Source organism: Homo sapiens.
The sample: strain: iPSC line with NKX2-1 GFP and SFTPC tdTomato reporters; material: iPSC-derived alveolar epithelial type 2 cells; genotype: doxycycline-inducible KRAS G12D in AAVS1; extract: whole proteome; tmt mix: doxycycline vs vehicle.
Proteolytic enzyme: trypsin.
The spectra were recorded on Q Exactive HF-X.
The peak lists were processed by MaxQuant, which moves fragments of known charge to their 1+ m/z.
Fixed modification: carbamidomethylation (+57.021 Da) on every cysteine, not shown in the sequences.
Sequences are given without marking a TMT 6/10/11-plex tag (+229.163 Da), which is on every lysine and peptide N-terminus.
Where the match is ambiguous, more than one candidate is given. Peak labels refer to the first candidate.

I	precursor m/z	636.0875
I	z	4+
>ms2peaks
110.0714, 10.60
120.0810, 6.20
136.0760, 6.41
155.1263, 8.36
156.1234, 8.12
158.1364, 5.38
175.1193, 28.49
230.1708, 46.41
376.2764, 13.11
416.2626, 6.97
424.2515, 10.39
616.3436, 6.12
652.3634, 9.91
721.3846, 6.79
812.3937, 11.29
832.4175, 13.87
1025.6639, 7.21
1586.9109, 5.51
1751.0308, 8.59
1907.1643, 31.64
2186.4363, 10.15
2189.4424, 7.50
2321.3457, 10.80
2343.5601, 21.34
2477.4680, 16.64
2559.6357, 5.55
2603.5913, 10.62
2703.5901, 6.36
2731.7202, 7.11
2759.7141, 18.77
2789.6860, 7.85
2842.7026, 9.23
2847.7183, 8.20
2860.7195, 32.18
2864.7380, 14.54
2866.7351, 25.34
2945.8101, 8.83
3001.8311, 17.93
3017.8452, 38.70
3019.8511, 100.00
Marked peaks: 376.2764 [y1 +K], 424.2515 [b2 +GH], 652.3634 [b4 +VE], 812.3937 [b5 +C], 110.0714 [H immonium], 136.0760 [Y immonium], 230.1708 [whole tag]
Rank 1: GHVECVNSLIAYGGNIDHK
How sure: possible
Alternatives: none
Precursor neutral mass: 2540.321 Da